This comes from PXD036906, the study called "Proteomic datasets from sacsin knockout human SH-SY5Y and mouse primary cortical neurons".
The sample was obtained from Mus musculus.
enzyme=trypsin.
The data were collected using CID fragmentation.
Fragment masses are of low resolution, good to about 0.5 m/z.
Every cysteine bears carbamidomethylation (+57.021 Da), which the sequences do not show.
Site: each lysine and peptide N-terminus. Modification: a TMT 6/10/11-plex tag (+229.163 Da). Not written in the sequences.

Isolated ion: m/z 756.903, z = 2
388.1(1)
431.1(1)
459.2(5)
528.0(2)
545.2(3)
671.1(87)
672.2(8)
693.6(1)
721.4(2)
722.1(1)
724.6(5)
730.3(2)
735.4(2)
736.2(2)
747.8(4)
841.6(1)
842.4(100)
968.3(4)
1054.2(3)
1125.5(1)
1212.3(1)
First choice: ASAPDPSIPWSR - 0.90
Modifications: only the fixed ones | Elemental formula: C65[13C]4H106N17[15N]O20 | Calculated mass: 1511.7935 Da | Intensity explained: 91% | From protein: Metabotropic glycine receptor (Gpr158, Q8C419) | Location: 52-63 | Order not fixed by the main ion series: A1-S2, P4-D5, P6-I8, P9-R12
Explained peaks:
842.4 y7+
671.1 b5+
672.2 b5+ isotope
459.2 b3+
968.3 b8+
747.8 prec-H2O++
545.2 y4+
1054.2 y9+
388.1 b2+